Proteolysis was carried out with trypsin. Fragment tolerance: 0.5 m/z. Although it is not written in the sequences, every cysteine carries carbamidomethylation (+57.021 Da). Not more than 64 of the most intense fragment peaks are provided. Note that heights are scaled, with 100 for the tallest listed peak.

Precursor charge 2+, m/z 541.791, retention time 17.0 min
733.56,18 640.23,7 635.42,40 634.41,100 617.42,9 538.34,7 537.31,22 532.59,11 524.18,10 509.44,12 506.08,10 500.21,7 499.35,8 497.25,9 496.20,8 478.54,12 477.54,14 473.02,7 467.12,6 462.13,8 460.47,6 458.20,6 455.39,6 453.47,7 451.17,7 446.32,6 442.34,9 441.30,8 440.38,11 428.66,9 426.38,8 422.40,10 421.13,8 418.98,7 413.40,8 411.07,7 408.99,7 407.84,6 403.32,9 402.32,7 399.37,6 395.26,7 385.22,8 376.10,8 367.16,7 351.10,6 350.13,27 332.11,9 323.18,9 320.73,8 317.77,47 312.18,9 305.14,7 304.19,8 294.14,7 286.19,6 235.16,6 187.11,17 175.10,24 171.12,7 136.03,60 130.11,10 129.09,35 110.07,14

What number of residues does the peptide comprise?
9 residues in total.

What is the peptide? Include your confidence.
EGYVPPKHR
Probability correct: 0.99

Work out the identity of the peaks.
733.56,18[y6] 640.23,7[?] 635.42,40[y5 M+1] 634.41,100[y5] 617.42,9[y5-NH3] 538.34,7[y4 M+1] 537.31,22[y4] 532.59,11[?] 524.18,10[?] 509.44,12[?] 506.08,10[?] 500.21,7[?] 499.35,8[?] 497.25,9[?] 496.20,8[?] 478.54,12[?] 477.54,14[y8²⁺] 473.02,7[?] 467.12,6[?] 462.13,8[?] 460.47,6[?] 458.20,6[?] 455.39,6[?] 453.47,7[?] 451.17,7[?] 446.32,6[?] 442.34,9[?] 441.30,8[?] 440.38,11[y3] 428.66,9[?] 426.38,8[?] 422.40,10[?] 421.13,8[?] 418.98,7[?] 413.40,8[?] 411.07,7[?] 408.99,7[?] 407.84,6[?] 403.32,9[?] 402.32,7[?] 399.37,6[?] 395.26,7[?] 385.22,8[?] 376.10,8[?] 367.16,7[?] 351.10,6[b3 M+1] 350.13,27[b3] 332.11,9[b3-H2O] 323.18,9[?] 320.73,8[?] 317.77,47[y5²⁺] 312.18,9[y2] 305.14,7[?] 304.19,8[?] 294.14,7[y2-H2O] 286.19,6[?] 235.16,6[?] 187.11,17[b2] 175.10,24[y1] 171.12,7[?] 136.03,60[imm. Y] 130.11,10[?] 129.09,35[?] 110.07,14[imm. H]